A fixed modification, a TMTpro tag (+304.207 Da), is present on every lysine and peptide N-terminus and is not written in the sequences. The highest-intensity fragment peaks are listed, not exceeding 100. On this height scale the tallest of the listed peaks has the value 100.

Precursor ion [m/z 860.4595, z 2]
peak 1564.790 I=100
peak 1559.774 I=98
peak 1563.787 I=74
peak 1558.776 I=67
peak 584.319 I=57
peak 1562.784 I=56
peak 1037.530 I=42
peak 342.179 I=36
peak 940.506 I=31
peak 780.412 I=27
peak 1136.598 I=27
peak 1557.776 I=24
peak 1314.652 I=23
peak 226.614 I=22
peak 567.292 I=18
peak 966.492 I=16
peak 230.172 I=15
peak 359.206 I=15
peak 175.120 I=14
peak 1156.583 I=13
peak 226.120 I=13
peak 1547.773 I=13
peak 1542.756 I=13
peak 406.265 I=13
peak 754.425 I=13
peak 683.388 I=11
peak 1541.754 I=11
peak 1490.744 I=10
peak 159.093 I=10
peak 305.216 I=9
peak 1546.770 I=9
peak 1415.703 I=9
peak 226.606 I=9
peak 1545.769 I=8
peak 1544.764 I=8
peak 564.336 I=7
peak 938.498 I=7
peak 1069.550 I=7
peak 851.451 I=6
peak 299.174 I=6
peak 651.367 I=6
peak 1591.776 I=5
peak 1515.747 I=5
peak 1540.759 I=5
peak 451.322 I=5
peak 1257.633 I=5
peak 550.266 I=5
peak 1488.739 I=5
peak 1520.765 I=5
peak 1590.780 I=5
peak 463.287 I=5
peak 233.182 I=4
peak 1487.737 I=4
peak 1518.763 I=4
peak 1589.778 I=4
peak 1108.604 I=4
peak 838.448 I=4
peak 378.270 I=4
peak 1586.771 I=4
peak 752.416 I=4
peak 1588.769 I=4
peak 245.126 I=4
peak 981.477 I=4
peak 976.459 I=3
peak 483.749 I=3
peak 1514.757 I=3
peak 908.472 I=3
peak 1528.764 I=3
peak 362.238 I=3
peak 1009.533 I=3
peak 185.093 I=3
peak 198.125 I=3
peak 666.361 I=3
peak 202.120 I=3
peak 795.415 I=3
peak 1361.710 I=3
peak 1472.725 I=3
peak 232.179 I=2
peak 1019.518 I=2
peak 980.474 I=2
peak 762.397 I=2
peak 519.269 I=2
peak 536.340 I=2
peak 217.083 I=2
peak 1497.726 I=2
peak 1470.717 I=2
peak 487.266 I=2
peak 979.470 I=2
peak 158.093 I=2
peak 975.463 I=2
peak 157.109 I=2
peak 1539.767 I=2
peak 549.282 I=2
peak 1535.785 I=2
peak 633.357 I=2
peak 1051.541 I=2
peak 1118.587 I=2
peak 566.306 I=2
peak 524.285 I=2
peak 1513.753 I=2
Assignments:
157.109,y1-H2O
158.093,y1-NH3
159.093,imm. W
175.120,y1
245.126,y2-NH3
305.216,cleaved tag
342.179,y3-NH3
359.206,y3
378.270,a1
406.265,b1
463.287,b2
487.266,y4
536.340,a3
564.336,b3
566.306,y5-H2O
567.292,y5-NH3
584.319,y5
633.357,b4-H2O
651.367,b4
666.361,y6-NH3
683.388,y6
752.416,a5
754.425,y7
762.397,b5-H2O
780.412,b5
851.451,parent-H2O^2+
938.498,a6
940.506,y8
966.492,b6
1009.533,a7
1019.518,b7-H2O
1037.530,b7
1051.541,y9-H2O
1069.550,y9
1108.604,a8
1118.587,b8-H2O
1136.598,b8
1156.583,y10
1257.633,y11
1314.652,y12
1361.710,b10
1528.764,b12-NH3
Sequence: TGTSEWAVPQPSR, almost certain, 99%
Formula: C69[13C]7H119N19[15N]2O24 | Calculated mass: 1718.8912 Da | Error: +7.7 ppm | Bond coverage: 11 of 12 | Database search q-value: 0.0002 | Precursor neutral mass: 1718.904 Da | Residues whose order the peaks leave open: P11-S12

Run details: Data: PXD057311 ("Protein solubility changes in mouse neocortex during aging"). Sample from Mus musculus. Sample details: run type: fraction series; material: neocortex; fraction: basic pH fraction 64. Peptides were generated by digestion with trypsin. Peptides were fragmented with HCD and the spectra were recorded on Orbitrap Exploris 480.